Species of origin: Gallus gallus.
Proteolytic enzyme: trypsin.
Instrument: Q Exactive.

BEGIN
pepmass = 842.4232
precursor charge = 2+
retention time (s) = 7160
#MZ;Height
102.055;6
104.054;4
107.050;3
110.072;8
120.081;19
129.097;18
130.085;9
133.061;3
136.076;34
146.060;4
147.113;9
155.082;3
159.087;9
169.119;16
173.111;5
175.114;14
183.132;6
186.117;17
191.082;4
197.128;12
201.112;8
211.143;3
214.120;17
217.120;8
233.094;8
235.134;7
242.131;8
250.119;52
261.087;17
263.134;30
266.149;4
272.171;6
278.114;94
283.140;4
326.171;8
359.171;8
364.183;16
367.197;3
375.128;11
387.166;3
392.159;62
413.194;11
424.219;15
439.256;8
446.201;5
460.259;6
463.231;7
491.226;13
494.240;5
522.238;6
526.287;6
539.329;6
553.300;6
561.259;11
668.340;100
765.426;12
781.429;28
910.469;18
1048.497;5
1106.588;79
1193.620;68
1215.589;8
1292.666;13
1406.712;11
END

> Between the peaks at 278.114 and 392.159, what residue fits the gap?
The gap amounts to 114.045; the matching residue is asparagine (N) at residue mass 114.043.

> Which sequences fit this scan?
- NYNVSPVELPFGGYK (99%)

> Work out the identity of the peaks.
immonium E 102.055
immonium F 120.081
y1-NH3 130.085
immonium Y 136.076
y1 147.113
int. PV 197.128
int. LP 211.143
int. NV 214.120
a2 250.119
b2-NH3 261.087
b2 278.114
int. PVE 326.171
int. PFGG 359.171
y3 367.197
b3-NH3 375.128
b3 392.159
y4 424.219
int. PVEL 439.256
a4 463.231
b4 491.226
int. PFGGY 522.238
y6 668.340
y7 781.429
y8 910.469
y10 1106.588
y11 1193.620

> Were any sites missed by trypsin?
No site was missed.

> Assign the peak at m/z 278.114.
Ion: b2. m/z: 278.114. Corresponds to the first 2 residues (NY), charge 1+.

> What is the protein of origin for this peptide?
Aldehyde dehydrogenase 9 family member A1 (ALDH9A1, A0A8V0Y9P9), residues 532 to 546.